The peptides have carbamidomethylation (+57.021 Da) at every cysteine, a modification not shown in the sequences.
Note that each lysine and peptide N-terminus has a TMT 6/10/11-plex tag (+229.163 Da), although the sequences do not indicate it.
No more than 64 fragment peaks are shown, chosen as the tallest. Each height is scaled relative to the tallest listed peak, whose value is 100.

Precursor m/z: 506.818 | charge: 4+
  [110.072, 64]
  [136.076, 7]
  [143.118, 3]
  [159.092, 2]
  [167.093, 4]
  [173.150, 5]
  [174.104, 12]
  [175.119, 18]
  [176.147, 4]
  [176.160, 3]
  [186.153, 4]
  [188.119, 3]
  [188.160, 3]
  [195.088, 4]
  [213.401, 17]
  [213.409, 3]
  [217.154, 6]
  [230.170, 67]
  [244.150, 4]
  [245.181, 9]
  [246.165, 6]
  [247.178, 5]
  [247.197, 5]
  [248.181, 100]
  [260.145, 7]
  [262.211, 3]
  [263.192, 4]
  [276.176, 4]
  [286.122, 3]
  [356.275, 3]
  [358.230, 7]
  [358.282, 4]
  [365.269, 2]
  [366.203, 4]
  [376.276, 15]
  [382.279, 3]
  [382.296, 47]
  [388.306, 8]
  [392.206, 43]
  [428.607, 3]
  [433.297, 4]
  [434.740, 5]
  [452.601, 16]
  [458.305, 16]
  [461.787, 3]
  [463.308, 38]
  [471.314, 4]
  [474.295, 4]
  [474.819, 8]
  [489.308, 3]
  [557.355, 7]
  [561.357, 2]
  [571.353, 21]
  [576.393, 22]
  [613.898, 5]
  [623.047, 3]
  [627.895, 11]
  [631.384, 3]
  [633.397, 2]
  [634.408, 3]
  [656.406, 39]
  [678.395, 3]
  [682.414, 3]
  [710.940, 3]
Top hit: QLSKPELGHLSK
Chance of being right: 99%
Backbone bonds with an ion: 9 of 11
From protein: Large ribosomal subunit protein uL3 (rplC, Q31L07)
Taxon: Synechococcus elongatus
Observed mass: 2023.243 Da
Order not shown by the fragments: S3-K4, P5-E6
Assignments:
  [110.072, 64] (Imm-H)
  [136.076, 7] (?)
  [143.118, 3] (?)
  [159.092, 2] (?)
  [167.093, 4] (?)
  [173.150, 5] (?)
  [174.104, 12] (?)
  [175.119, 18] (?)
  [176.147, 4] (?)
  [176.160, 3] (?)
  [186.153, 4] (?)
  [188.119, 3] (?)
  [188.160, 3] (?)
  [195.088, 4] (?)
  [213.401, 17] (?)
  [213.409, 3] (?)
  [217.154, 6] (?)
  [230.170, 67] (cleaved tag)
  [244.150, 4] (?)
  [245.181, 9] (?)
  [246.165, 6] (?)
  [247.178, 5] (?)
  [247.197, 5] (?)
  [248.181, 100] (?)
  [260.145, 7] (?)
  [262.211, 3] (?)
  [263.192, 4] (?)
  [276.176, 4] (?)
  [286.122, 3] (?)
  [356.275, 3] (?)
  [358.230, 7] (b1)
  [358.282, 4] (?)
  [365.269, 2] (?)
  [366.203, 4] (?)
  [376.276, 15] (y1)
  [382.279, 3] (?)
  [382.296, 47] (?)
  [388.306, 8] (?)
  [392.206, 43] (?)
  [428.607, 3] (?)
  [433.297, 4] (?)
  [434.740, 5] (?)
  [452.601, 16] (?)
  [458.305, 16] (b4^2)
  [461.787, 3] (?)
  [463.308, 38] (y2)
  [471.314, 4] (b2)
  [474.295, 4] (?)
  [474.819, 8] (?)
  [489.308, 3] (?)
  [557.355, 7] (?)
  [561.357, 2] (?)
  [571.353, 21] (b6^2)
  [576.393, 22] (y3)
  [613.898, 5] (?)
  [623.047, 3] (?)
  [627.895, 11] (b7^2)
  [631.384, 3] (?)
  [633.397, 2] (?)
  [634.408, 3] (?)
  [656.406, 39] (b8^2)
  [678.395, 3] (?)
  [682.414, 3] (?)
  [710.940, 3] (?)

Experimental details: Sample organism: Synechococcus elongatus PCC 7942 = FACHB-805. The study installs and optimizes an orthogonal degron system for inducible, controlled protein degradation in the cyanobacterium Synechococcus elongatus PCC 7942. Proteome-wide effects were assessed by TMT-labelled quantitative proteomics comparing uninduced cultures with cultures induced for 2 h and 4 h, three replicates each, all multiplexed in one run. The sample: strain: PCC 7942; method: TMT labelling, nanoLC-MS/MS Q Exactive HF-X, HCD DDA; mixed conditions: uninduced, 2 h induced, 4 h induced degron system (3 replicates each). The sample was digested using trypsin.